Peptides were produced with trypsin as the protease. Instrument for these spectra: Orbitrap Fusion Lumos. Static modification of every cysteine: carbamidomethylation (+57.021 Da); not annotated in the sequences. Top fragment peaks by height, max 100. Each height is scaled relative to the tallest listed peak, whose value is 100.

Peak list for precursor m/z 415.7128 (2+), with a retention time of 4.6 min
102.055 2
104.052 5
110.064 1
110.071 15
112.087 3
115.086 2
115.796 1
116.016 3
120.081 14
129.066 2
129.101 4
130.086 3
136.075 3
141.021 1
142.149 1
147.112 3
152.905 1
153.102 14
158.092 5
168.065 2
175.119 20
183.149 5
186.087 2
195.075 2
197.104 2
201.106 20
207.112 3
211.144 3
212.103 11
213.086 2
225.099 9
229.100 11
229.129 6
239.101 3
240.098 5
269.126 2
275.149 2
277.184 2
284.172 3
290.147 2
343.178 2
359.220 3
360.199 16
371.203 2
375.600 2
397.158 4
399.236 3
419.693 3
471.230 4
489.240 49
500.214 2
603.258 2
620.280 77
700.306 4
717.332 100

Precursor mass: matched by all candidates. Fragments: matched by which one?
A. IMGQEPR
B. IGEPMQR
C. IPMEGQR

C: IPMEGQR. Matched b and y ions per candidate: 2 for A, 2 for B and 7 for C.

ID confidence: 99%
Peak identities:
| m/z | ion |
|---|---|
| 102.06 | E immonium |
| 104.05 | M immonium |
| 112.09 | R-NH3 immonium |
| 158.09 | y1-NH3 |
| 175.12 | y1 |
| 183.15 | a2 |
| 186.09 | internal-GQ |
| 201.11 | internal-PM-CO |
| 211.14 | b2 |
| 229.10 | internal-PM |
| 360.20 | y3 |
| 471.23 | b4 |
| 489.24 | y4 |
| 603.26 | y5-NH3 |
| 620.28 | y5 |
| 700.31 | y6-NH3 |
| 717.33 | y6 |